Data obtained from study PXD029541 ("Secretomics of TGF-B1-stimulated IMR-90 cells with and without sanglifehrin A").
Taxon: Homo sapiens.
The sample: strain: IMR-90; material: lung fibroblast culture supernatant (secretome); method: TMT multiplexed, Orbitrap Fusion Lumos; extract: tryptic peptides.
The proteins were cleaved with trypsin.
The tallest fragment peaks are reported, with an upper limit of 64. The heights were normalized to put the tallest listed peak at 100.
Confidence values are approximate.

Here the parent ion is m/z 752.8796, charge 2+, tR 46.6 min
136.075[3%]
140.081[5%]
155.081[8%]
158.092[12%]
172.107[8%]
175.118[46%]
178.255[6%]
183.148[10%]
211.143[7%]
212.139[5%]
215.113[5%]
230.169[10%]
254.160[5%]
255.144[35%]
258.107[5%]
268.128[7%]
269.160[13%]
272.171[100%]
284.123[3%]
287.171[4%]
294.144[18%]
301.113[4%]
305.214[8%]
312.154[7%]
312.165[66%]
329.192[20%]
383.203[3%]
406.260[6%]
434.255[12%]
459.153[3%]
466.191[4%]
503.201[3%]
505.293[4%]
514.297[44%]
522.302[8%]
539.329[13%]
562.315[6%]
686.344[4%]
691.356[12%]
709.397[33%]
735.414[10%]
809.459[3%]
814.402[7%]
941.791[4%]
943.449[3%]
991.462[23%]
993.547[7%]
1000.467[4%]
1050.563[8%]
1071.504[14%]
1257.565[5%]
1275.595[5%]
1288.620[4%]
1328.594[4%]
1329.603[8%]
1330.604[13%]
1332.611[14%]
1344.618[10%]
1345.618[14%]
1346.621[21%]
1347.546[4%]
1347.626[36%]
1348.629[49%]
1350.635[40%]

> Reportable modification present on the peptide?
Yes. Modification list: a TMTpro tag on the N-terminus.

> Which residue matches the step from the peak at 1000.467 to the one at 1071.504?
The gap amounts to 71.037; the matching residue is alanine (A) at residue mass 71.037.

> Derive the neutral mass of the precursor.
It is 1503.745 Da, since (m/z − 1.00728) × 2 gives that value.

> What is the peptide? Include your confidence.
[+304.2071]-EAGEQGDIEPR
Confidence: 99%

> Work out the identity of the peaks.
y1-NH3 158.092
y1 175.118
y2-H2O 254.160
y2-NH3 255.144
internal-AGE 258.107
y2 272.171
internal-QGD 301.113
tag ion 305.214
y3-H2O 383.203
a1 406.260
b1 434.255
b2 505.293
y4 514.297
b3 562.315
y6 686.344
b4 691.356
y7 814.402
y8 943.449
b7 991.462
y9 1000.467
y10 1071.504

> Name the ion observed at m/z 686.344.
The signal at m/z 686.344 is annotated y6: the last 6 residues (GDIEPR), charge 1+.

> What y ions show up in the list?
y1, y2, y4, y6, y7, y8, y9 and y10.

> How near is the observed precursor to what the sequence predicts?
The calculated m/z comes out at 752.8818, for an error of -2.9 ppm.

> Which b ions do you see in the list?
b1, b2, b3, b4 and b7.